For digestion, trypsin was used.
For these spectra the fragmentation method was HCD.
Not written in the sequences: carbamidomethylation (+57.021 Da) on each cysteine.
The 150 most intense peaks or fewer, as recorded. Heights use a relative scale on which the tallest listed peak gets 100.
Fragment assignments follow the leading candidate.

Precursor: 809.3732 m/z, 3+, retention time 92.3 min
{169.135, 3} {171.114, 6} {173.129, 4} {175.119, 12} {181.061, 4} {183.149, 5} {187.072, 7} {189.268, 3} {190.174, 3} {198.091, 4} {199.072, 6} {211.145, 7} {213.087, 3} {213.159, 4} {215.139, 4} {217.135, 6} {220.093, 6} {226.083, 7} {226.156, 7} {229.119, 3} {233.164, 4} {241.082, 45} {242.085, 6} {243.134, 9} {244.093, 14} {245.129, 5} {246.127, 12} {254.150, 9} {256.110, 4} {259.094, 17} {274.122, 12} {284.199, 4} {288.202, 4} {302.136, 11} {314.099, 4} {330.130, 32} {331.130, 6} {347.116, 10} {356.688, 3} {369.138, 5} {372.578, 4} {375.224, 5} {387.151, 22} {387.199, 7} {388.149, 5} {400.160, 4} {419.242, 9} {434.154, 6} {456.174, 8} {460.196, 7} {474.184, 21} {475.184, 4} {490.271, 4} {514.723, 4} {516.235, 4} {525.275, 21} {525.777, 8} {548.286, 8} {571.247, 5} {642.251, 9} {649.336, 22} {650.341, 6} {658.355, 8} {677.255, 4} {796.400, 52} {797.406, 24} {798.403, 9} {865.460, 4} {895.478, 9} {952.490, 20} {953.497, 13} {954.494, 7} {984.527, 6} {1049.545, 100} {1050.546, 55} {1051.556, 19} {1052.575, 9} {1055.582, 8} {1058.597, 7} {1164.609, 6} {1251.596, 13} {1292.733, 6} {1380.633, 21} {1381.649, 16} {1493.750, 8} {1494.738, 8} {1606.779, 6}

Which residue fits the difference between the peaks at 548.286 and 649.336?
Difference 101.050, in line with threonine (T) (residue mass 101.048).

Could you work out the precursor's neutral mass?
Taking the proton mass 1.00728 off the m/z and then multiplying by 3 gives 2425.098 Da.

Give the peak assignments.
175.119,y1
288.202,y2
419.242,y3
548.286,y4
649.336,y5
796.400,y6
895.478,y7
952.490,y8
1049.545,y9
525.275,y9++
1251.596,y11
1380.633,y12
1493.750,y13
259.094,b2
330.130,b3
387.151,b4
474.184,b5
241.082,b2-H2O
369.138,b4-H2O
456.174,b5-H2O
642.251,b6-H2O
302.136,a3
187.072,int(DA)
213.087,int(DP)
215.139,int(IE-CO)
243.134,int(IE)
244.093,int(DAG)
246.127,int(CL-CO)
254.150,int(PGV)
274.122,int(CL)
347.116,int(WC)
242.085,b2-H2O isotope
331.130,b3 isotope
475.184,b5 isotope
525.777,y9++ isotope
650.341,y5 isotope
797.406,y6 isotope
798.403,y6 2nd isotope
953.497,y8 isotope
954.494,y8 2nd isotope
1050.546,y9 isotope
1051.556,y9 2nd isotope

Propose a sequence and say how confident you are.
[Acetyl]-TDAGSWCLIESDPGVFTEMLR
How sure: very strong

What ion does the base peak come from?
The ion y9 gives the peak at m/z 1049.545; it corresponds to the last 9 residues (PGVFTEMLR), charge 1+.

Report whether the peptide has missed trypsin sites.
Zero missed sites.

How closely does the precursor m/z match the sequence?
We calculate m/z 809.3716, so the error is +2.0 ppm.

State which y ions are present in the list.
y1, y2, y3, y4, y5, y6, y7, y8, y9, y11, y12 and y13.